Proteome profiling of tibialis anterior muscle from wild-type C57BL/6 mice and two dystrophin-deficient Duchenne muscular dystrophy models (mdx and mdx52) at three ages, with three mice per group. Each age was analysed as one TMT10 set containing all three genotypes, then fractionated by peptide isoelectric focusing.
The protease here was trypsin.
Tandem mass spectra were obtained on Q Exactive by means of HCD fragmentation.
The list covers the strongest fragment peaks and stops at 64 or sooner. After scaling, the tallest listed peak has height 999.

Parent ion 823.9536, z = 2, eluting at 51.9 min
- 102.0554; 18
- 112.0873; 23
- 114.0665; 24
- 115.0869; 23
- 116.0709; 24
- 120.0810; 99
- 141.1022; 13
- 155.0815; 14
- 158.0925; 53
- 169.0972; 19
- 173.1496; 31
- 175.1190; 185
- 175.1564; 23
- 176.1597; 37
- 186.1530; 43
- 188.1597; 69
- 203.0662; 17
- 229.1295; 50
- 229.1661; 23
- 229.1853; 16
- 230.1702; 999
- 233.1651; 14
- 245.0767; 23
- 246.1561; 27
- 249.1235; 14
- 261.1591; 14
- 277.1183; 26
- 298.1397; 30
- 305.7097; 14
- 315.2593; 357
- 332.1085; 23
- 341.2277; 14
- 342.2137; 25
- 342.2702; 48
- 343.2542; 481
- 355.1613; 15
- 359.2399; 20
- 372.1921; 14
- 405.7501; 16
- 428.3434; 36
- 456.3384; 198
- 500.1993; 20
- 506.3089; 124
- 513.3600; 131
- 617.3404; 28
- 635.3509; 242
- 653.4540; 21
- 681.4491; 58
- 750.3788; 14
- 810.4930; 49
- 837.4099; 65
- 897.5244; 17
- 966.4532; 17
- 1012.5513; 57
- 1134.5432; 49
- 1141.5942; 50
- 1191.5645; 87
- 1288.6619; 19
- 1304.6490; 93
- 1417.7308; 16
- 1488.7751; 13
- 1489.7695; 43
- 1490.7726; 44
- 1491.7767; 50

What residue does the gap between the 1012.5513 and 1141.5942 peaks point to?
Observed 129.0429, residue mass 129.0426, matched to glutamate (E).

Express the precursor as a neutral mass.
By the relation M = (m/z − 1.00728) × 2, M is 1645.893 Da.

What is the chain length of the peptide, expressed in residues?
It contains 13 residues.

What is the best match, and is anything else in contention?
#1 (+229.16)-ILGPAESDEFLAR (99%)

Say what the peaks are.
- y1, 175.1190
- y2, 246.1561
- y3, 359.2399
- y4, 506.3089
- y5, 635.3509
- y6, 750.3788
- y7, 837.4099
- y8, 966.4532
- y10, 1134.5432
- y11, 1191.5645
- y12, 1304.6490
- b1, 343.2542
- b2, 456.3384
- b3, 513.3600
- b5, 681.4491
- b6, 810.4930
- b7, 897.5244
- b8, 1012.5513
- b9, 1141.5942
- b10, 1288.6619
- y1-NH3, 158.0925
- y2-NH3, 229.1295
- y3-H2O, 341.2277
- y3-NH3, 342.2137
- y5-H2O, 617.3404
- a1, 315.2593
- a2, 428.3434
- a5, 653.4540
- int(PA-CO), 141.1022
- int(GP), 155.0815
- int(PA), 169.0972
- int(SD), 203.0662
- int(FL-CO), 233.1651
- int(DE), 245.0767
- int(EF-CO), 249.1235
- int(FL), 261.1591
- int(EF), 277.1183
- int(PAE), 298.1397
- int(ESD), 332.1085
- int(GPAE), 355.1613
- int(PAESD), 500.1993
- immonium E, 102.0554
- immonium R-NH3, 112.0873
- immonium F, 120.0810
- intact tag, 230.1702